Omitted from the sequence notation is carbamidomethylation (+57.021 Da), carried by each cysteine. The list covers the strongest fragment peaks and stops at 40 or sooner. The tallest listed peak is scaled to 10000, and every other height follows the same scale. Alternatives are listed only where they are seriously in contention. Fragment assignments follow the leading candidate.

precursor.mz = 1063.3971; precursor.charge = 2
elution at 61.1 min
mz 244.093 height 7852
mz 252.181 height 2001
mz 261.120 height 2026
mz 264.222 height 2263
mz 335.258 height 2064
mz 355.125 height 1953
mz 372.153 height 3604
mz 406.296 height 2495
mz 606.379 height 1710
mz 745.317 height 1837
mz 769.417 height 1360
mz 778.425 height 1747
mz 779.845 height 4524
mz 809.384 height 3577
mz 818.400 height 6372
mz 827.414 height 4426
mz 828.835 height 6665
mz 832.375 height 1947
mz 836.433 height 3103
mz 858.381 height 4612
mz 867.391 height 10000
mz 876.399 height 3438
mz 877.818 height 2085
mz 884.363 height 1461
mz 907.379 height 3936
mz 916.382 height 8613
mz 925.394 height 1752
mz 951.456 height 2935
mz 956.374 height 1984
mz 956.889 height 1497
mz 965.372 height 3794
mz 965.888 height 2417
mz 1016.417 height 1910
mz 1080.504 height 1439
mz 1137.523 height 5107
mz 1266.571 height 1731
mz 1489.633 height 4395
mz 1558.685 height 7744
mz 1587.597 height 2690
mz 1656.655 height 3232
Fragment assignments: 264.22 [y2+ +LK[Label:2H(4)]], 335.26 [y3+ +A], 406.30 [y4+ +A], 606.38 [y6+ +AE], 836.43 [y8+ +DD], 951.46 [y9+ +D], 1080.50 [y10+ +E], 1137.52 [y11+ +G], 1266.57 [y12+ +E], 877.82 [y16++], 244.09 [b2+ +DQ], 372.15 [b3+ +Q], 1656.66 [y16-H3PO4+], 828.84 [y16-H3PO4++], 956.89 [y18-H3PO4++], 355.13 [b3-NH3+]
Likeliest peptide: DQQPS[Phospho]GS[Phospho]EGEDDDAEAALK[Label:2H(4)]
Estimated confidence: 0.99
Chemical formula: C77H118[2H]4N22O44P2; Monoisotopic mass: 2124.7712 Da; Precursor error: +4.0 ppm; Share of listed intensity explained: 36%; Cleavages seen: 11 of 18; Protein: THUMP domain-containing protein 1 (THUMPD1, Q9NXG2); Protein's organism: Homo sapiens; Residues the ladder does not order: D1-Q2, P4-S7, A14-E15, L18-K19

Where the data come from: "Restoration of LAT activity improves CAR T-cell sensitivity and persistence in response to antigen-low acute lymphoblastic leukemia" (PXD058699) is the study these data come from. Taxonomy: Homo sapiens. Experimental condition: strain: Jurkat (CD22BBz CAR clone) co-incubated with NALM6; material: cells; time: 15 min co-incubation; extract: phosphopeptides (TiO2 and Fe-NTA enrichment); fraction: high pH fraction 6. Digest: trypsin. The fragmentation method was HCD, and the measurements were made on Q Exactive HF-X.